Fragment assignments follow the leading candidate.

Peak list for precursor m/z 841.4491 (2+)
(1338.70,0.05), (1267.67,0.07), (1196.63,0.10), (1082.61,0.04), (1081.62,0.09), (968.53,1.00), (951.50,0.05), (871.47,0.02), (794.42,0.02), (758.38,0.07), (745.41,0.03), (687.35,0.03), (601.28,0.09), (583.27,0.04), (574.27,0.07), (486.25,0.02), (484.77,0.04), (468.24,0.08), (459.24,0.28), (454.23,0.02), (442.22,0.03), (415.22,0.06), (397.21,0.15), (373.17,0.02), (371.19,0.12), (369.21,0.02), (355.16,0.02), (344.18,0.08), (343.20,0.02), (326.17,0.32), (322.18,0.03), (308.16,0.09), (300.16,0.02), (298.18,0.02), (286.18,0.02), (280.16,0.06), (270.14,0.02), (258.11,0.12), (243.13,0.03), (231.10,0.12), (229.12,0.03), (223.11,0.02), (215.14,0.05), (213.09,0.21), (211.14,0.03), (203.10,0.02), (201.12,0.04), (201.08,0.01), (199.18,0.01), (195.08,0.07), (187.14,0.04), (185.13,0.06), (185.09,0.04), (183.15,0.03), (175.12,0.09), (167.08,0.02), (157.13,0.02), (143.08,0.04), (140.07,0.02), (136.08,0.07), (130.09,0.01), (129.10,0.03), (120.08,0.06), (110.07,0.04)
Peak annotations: 175.12 = y1 +R | 322.18 = y2 +F | 459.24 = y3 +H | 574.27 = y4 +D | 687.35 = y5 +I | 758.38 = y6 +A | 871.47 = y7 +L | 968.53 = y8 +P | 484.77 = y8(2+) | 1081.62 = y9 +I | 1196.63 = y10 +D | 1267.67 = y11 +A | 1338.70 = y12 +A | 231.10 = b2 +ET | 344.18 = b3 +L | 415.22 = b4 +A | 486.25 = b5 +A | 601.28 = b6 +D | 442.22 = y3-NH3 | 951.50 = y8-NH3 | 213.09 = b2-H2O | 326.17 = b3-H2O | 397.21 = b4-H2O | 468.24 = b5-H2O | 583.27 = b6-H2O | 203.10 = a2 | 143.08 = AA internal | 157.13 = LA-CO internal | 183.15 = IP-CO internal | 185.13 = LA internal | 187.14 = TL-CO internal | 201.12 = DI-CO internal | 211.14 = IP internal | 215.14 = TL internal | 229.12 = DI internal | 258.11 = AAD internal | 286.18 = TLA internal | 300.16 = ADI internal | 371.19 = LAAD internal | 110.07 = imm(H) | 120.08 = imm(F)
Plausible peptides:
- ETLAADIPLAIDHFR: confident, 99%
Modifications: none | Elemental formula: C76H120N20O23 | Calculated monoisotopic mass: 1680.8835 Da | Precursor mass error: +0.1 ppm | Intensity explained: 85% | Observed mass: 1680.884 Da

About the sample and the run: The digest was prepared with trypsin. The mass spectrometer was Q Exactive. Fragment peaks have been charge-reduced to 1+ wherever their charge could be determined.